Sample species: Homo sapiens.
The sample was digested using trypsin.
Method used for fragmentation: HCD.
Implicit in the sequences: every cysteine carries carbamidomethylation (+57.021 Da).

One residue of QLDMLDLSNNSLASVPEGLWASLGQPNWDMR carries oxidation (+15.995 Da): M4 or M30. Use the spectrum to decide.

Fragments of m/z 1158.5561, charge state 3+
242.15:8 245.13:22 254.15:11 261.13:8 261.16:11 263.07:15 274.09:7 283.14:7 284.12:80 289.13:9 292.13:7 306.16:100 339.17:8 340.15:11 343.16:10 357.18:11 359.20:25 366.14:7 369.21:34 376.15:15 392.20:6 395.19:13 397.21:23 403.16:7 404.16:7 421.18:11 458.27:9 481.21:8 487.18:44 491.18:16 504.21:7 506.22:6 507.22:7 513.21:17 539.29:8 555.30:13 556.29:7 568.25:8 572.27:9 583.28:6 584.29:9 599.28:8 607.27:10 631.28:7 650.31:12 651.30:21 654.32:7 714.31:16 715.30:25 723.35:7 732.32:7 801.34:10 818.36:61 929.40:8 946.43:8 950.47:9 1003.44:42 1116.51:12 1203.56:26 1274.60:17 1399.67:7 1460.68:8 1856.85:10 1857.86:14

QLDM(ox)LDLSNNSLASVPEGLWASLGQPNWDMR, modified at M4. Compatible with y2 at 306.16, y6 at 818.36 and y8 at 1003.44: M4. Not compatible: M30.

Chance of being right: 0.99
Annotation: 306.16 y2, 421.18 y3, 607.27 y4, 818.36 y6, 946.43 y7, 1003.44 y8, 1116.51 y9, 1203.56 y10, 1274.60 y11, 1460.68 y12, 1856.85 y16, 242.15 b2, 357.18 b3, 504.21 b4, 732.32 b6, 289.13 y2-NH3, 404.16 y3-NH3, 801.34 y6-NH3, 929.40 y7-NH3, 339.17 b3-H2O, 340.15 b3-NH3, 487.18 b4-NH3, 599.28 b5-H2O, 714.31 b6-H2O, 715.30 b6-NH3, 261.13 int(M(ox)L), 263.07 int(DM(ox)), 284.12 int(PEG), 376.15 int(LDM(ox)), 397.21 int(PEGL), 403.16 int(SNNS), 491.18 int(DM(ox)LD), 513.21 int(PNWD), 583.28 int(PEGLW), 654.32 int(PEGLWA), 1857.86 y16 isotope